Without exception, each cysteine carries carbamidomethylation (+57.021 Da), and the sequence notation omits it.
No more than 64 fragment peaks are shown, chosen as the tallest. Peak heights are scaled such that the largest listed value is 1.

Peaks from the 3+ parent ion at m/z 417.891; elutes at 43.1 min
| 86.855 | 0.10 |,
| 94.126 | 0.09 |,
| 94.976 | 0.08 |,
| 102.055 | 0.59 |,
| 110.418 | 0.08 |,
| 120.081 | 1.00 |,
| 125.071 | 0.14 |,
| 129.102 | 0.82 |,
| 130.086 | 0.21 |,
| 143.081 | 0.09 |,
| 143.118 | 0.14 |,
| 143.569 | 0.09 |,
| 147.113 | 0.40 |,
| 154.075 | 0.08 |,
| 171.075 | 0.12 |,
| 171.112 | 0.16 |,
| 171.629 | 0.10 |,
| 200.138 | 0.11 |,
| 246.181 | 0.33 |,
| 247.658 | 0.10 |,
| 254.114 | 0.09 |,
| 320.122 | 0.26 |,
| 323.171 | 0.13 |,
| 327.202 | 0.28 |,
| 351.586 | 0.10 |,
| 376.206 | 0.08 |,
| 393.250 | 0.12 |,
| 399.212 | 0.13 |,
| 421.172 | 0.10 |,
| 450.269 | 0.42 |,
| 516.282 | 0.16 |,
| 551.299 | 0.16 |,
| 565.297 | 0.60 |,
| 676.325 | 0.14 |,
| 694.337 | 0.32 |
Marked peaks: {"y1 +K": 147.113, "y2 +V": 246.181, "y3 +F": 393.250, "y4 +G": 450.269, "y5 +D": 565.297, "y6 +E": 694.337, "b2 +AK": 200.138, "y1-H2O": 129.102, "y1-NH3": 130.086, "y6-H2O": 676.325, "internal AV-CO": 143.118, "internal AV": 171.112, "internal DGF": 320.122, "imm. E": 102.055, "imm. F": 120.081}
Candidate peptides:
- AKAVSTEDGFVK: 0.99
Molecular formula: C55H90N14O19
Monoisotopic mass: 1250.6507 Da
Explained intensity: 71%
Bond coverage: 7 of 11
Order not shown by the fragments: A1-K2, A3-T6

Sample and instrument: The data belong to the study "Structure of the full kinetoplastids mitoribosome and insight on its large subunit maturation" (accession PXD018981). The study's record names Leishmania tarentolae and Trypanosoma cruzi cruzi. The protease used was trypsin. The spectra were recorded on Q Exactive.